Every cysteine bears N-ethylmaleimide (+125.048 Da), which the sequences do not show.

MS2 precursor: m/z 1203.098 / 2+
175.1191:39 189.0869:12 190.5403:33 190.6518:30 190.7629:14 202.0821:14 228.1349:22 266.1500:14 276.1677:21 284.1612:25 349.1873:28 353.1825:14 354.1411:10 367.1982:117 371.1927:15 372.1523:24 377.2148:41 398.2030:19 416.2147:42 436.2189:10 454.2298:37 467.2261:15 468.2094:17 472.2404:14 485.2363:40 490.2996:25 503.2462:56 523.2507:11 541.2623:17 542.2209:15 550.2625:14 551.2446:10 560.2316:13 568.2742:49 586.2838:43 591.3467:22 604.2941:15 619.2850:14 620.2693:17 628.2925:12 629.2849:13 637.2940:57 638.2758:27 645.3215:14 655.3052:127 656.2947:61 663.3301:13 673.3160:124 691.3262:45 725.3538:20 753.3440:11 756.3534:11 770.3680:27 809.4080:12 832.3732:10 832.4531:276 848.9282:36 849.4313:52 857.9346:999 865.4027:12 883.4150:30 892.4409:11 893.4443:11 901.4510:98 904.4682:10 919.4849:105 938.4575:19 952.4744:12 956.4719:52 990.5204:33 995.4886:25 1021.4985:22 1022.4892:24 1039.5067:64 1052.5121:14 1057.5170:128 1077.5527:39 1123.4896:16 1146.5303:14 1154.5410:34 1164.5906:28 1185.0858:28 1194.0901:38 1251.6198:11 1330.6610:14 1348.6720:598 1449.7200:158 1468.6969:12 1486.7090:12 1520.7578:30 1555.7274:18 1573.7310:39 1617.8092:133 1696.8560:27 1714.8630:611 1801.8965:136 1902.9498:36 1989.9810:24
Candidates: {"STINSTSPPATPSSSASPGSTLTTR": 0.99}
Mods: none
Theoretical neutral mass: 2404.1718 Da
Protein match: choline-phosphate cytidylyltransferase (Pcyt1, Q7K4C7)
Protein positions: 10-34
Residues whose order the peaks leave open: S1-T2, P18-S20
Identified fragments: {"y1": 175.1191, "b2": 189.0869, "int. NS": 202.0821, "int. IN": 228.1349, "int. PPA": 266.1500, "y2": 276.1677, "b3-H2O": 284.1612, "int. SPPA": 353.1825, "int. PPAT": 367.1982, "y3": 377.2148, "b4-H2O": 398.2030, "b4": 416.2147, "int. PATPS": 454.2298, "b5-H2O": 485.2363, "y4": 490.2996, "b5": 503.2462, "int. PATPSS": 541.2623, "b6-H2O": 586.2838, "y5": 591.3467, "b6": 604.2941, "a7": 663.3301, "b7-H2O": 673.3160, "b7": 691.3262, "b8-H2O": 770.3680, "y17++": 809.4080, "y8": 832.4531, "y18-H2O++": 848.9282, "y18-H2O++ iso1": 849.4313, "y18++": 857.9346, "y19-H2O++": 892.4409, "y19++": 901.4510, "y9": 919.4849, "b10-H2O": 938.4575, "b10": 956.4719, "y10": 990.5204, "y21++": 995.4886, "b11-H2O": 1039.5067, "y22++": 1052.5121, "b11": 1057.5170, "y11": 1077.5527, "y12": 1164.5906, "precursor-H2O++": 1194.0901, "y13": 1251.6198, "y14-H2O": 1330.6610, "y14": 1348.6720, "y15": 1449.7200, "b16-H2O": 1468.6969, "b16": 1486.7090, "y16": 1520.7578, "b17-H2O": 1555.7274, "b17": 1573.7310, "y17": 1617.8092, "y18-H2O": 1696.8560, "y18": 1714.8630, "y19": 1801.8965, "y20": 1902.9498, "y21": 1989.9810}

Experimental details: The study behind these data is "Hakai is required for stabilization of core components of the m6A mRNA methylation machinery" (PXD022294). The sample was sourced from Drosophila melanogaster. Experimental condition: strain: S2R+; material: cells; silac mix: Hakai knockdown (heavy) vs lacZ control knockdown (light), forward. Digestion: trypsin. Recorded with HCD fragmentation (instrument: Q Exactive Plus).